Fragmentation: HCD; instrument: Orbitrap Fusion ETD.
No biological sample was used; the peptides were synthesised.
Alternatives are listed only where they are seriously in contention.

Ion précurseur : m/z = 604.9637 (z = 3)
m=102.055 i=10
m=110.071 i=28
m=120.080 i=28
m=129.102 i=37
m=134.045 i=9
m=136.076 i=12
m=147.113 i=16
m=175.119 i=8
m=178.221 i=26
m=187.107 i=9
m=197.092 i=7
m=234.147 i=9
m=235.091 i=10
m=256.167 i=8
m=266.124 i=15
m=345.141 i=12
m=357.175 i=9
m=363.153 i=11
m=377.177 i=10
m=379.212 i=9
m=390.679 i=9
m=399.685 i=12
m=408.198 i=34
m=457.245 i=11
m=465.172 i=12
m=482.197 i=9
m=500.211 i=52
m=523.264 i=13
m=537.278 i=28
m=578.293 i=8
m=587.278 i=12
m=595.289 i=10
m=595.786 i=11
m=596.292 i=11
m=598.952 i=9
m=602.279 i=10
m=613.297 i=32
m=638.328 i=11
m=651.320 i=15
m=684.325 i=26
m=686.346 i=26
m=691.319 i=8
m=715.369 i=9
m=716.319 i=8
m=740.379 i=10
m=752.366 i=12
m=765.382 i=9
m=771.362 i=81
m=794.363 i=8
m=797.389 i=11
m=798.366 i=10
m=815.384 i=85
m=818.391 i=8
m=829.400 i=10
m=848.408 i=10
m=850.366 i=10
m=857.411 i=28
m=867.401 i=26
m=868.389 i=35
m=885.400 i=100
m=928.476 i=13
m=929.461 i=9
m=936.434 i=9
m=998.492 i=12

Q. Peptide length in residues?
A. Residue count: 16.

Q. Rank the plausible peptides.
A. VNKDTQELNSALHQTD
Match probability: 0.99

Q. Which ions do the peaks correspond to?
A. y1 (134.045) | y2 (235.091) | y3 (363.153) | y4 (500.211) | y5 (613.297) | y6 (684.325) | y7 (771.362) | y8 (885.400) | y9 (998.492) | y15++ (857.411) | b4 (457.245) | b6 (686.346) | b7 (815.384) | b7++ (408.198) | b8 (928.476) | y3-H2O (345.141) | y4-H2O (482.197) | y5-H2O (595.289) | y7-H2O++ (377.177) | y8-H2O (867.401) | y8-NH3 (868.389) | y15-H2O++ (848.408) | b2-NH3 (197.092) | b7-H2O (797.389) | b7-NH3 (798.366) | b7-NH3++ (399.685) | parent-H2O+++ (598.952) | int HQ (266.124) | int ELN (357.175) | int LHQ (379.212) | immonium E (102.055) | immonium H (110.071)